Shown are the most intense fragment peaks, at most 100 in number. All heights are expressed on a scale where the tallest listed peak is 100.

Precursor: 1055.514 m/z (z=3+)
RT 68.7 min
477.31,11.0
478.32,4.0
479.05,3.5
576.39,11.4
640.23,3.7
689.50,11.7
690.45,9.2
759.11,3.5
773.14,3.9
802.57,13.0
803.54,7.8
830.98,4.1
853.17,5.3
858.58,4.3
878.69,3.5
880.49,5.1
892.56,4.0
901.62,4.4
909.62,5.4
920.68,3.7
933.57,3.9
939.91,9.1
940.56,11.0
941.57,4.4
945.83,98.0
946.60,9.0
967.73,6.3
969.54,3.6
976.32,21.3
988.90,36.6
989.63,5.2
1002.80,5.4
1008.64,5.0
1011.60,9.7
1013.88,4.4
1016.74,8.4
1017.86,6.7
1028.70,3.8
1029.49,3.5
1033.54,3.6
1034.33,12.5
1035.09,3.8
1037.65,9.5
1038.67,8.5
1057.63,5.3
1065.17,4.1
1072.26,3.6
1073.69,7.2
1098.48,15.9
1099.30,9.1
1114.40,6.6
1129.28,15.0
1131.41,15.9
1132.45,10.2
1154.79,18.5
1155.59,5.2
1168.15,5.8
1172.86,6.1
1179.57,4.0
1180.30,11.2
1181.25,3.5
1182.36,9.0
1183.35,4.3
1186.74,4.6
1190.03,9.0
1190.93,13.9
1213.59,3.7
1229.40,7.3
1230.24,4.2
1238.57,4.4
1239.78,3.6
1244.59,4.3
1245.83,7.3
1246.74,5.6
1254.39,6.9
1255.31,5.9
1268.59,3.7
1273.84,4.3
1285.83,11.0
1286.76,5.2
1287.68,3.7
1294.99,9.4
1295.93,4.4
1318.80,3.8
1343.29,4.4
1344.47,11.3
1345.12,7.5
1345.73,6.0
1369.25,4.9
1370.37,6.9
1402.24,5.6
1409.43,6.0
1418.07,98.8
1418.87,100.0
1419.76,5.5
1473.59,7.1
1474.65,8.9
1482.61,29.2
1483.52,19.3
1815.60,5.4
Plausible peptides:
#1 TVEPTEQ[+0.9840]ALEDAGYDKGDIDDVILVGGSTR, 0.80
Labelled peaks:
| m/z | ion |
|---|---|
| 477.31 | y5+ |
| 478.32 | y5+ 13C |
| 576.39 | y6+ |
| 689.50 | y7+ |
| 773.14 | y15++ |
| 802.57 | y8+ |
| 803.54 | y8+ 13C |
| 901.62 | y9+ |
| 940.56 | y18++ |
| 945.83 | y27+++ |
| 976.32 | y19++ |
| 988.90 | y28+++ |
| 1016.74 | y10+ |
| 1017.86 | y10+ 13C |
| 1033.54 | y20++ |
| 1098.48 | y21++ |
| 1154.79 | y22++ |
| 1182.36 | b22++ |
| 1190.03 | y23++ |
| 1268.59 | b12-NH3+ |
| 1294.99 | b24++ |
| 1344.47 | b25++ |
| 1418.07 | y27++ |
| 1482.61 | y28++ |

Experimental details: This sample is of Haloferax volcanii origin. The sample: strain: H66; genotype: wild type; material: cells; extract: cytosolic fraction; medium: Hv-Ca medium with uracil; time: exponential phase (OD650 0.6-0.74). The proteins were cleaved with trypsin. Measured on LTQ Orbitrap Velos (CID). Expect fragment mass errors of up to 0.5 m/z.